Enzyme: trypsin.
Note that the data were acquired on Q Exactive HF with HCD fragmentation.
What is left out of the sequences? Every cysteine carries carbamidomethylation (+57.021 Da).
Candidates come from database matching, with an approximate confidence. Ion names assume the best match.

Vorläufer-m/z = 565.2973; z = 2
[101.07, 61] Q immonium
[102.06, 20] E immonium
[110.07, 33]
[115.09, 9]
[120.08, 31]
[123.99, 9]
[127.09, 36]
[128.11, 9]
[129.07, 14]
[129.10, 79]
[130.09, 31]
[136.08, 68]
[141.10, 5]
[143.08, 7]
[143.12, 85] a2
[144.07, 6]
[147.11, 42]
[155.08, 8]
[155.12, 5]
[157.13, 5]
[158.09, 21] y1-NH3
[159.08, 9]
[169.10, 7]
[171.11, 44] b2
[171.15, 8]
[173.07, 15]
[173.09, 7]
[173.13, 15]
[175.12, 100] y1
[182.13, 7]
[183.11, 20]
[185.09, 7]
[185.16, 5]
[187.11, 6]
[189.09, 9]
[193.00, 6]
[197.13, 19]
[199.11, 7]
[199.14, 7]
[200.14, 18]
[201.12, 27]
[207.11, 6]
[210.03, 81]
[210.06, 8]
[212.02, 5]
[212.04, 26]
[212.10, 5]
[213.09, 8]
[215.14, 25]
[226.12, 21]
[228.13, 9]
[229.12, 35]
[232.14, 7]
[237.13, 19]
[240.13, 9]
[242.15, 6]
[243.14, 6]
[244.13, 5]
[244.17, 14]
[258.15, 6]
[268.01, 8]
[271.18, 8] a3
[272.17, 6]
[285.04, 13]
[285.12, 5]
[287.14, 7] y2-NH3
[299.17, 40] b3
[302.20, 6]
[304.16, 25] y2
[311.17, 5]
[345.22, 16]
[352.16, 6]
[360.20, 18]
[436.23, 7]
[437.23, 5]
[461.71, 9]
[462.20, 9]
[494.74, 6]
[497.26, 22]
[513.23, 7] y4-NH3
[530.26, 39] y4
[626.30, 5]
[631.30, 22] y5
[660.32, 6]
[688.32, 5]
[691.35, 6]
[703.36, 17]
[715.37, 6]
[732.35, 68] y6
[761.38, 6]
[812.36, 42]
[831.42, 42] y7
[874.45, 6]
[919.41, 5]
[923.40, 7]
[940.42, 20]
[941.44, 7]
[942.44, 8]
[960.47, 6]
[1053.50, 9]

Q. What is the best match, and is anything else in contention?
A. GIQVTTPEER
Confidence: high, 99%

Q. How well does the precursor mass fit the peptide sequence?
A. +2.3 ppm, based on a calculated m/z of 565.2960.

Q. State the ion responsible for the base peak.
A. The peak at m/z 175.12 comes from y1, that is, the last residue (R), charge 1+.

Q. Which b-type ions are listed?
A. b2 and b3.

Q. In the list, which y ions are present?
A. y1, y2, y4, y5, y6 and y7.